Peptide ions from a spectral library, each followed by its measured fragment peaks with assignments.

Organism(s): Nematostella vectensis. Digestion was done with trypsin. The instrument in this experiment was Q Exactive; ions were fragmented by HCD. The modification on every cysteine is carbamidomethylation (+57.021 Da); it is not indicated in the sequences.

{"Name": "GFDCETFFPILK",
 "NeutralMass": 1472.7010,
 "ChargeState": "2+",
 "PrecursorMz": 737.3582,
 "mz": [110.072,120.081,129.102,130.086,133.043,133.061,136.075,147.113,173.128,177.102,183.149,185.055,199.070,201.124,203.120,205.097,211.144,242.186,248.070,249.122,260.197,263.102,266.078,276.065,290.080,314.098,320.123,324.227,337.150,373.119,405.109,470.334,599.389,617.403,764.472,865.518,976.546,994.563,1154.584,1269.596],
 "h": [9,76,24,16,12,21,8,28,8,88,12,4,5,3,4,41,19,7,9,6,32,7,4,15,10,8,21,11,14,3,4,100,4,28,20,35,3,24,10,12],
 "annotation": ["","immonium F","y1-H2O","y1-NH3","immonium C(cam)","","","y1","","a2","PI-CO internal","","","","","b2","PI internal","y2-H2O","DC-CO internal","TF internal","y2","FD internal","","DC internal","CE internal","","b3","PIL internal","","","DCE internal","y4","","y5","y6","y7","y8-H2O","y8","y9",""]}
Chance of being right: 99%